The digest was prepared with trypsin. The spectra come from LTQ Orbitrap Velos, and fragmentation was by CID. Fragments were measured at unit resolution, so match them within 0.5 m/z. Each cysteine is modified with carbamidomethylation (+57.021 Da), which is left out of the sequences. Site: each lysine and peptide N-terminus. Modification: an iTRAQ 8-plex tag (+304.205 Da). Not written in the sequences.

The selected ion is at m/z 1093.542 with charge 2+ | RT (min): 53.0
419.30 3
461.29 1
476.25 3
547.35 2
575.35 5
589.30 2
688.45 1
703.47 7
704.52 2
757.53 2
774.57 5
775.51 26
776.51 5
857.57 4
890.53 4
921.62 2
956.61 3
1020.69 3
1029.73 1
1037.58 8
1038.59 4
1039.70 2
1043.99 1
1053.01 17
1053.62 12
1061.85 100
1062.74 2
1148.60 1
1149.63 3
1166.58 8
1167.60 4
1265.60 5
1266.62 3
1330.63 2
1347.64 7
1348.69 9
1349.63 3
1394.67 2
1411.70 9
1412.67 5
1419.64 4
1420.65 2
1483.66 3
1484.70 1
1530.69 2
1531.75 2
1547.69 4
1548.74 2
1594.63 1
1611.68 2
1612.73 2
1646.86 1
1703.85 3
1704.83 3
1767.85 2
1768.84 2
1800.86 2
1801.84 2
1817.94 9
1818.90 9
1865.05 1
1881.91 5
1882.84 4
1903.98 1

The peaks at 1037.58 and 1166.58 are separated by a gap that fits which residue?
The residue matching the gap of 129.00 is glutamate (E), residue mass 129.04.

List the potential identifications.
NGVQAM(ox)VEFDSVQSAQR
Estimated confidence: 0.99

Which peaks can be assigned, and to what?
- b1+, 419.30
- y4+, 461.29
- b2+, 476.25
- a3+, 547.35
- b3+, 575.35
- y5+, 589.30
- y6+, 688.45
- b4+, 703.47
- b4+ M+1, 704.52
- b5+, 774.57
- y7+, 775.51
- y7+ M+1, 776.51
- y8+, 890.53
- b6+, 921.62
- b7+, 1020.69
- y9+, 1037.58
- y9+ M+1, 1038.59
- y10-H2O+, 1148.60
- b8+, 1149.63
- y10+, 1166.58
- y10+ M+1, 1167.60
- y11+, 1265.60
- y11+ M+1, 1266.62
- b10+, 1411.70
- y13+, 1483.66
- y13+ M+1, 1484.70
- y14+, 1611.68
- y14+ M+1, 1612.73
- y16+, 1767.85
- y16+ M+1, 1768.84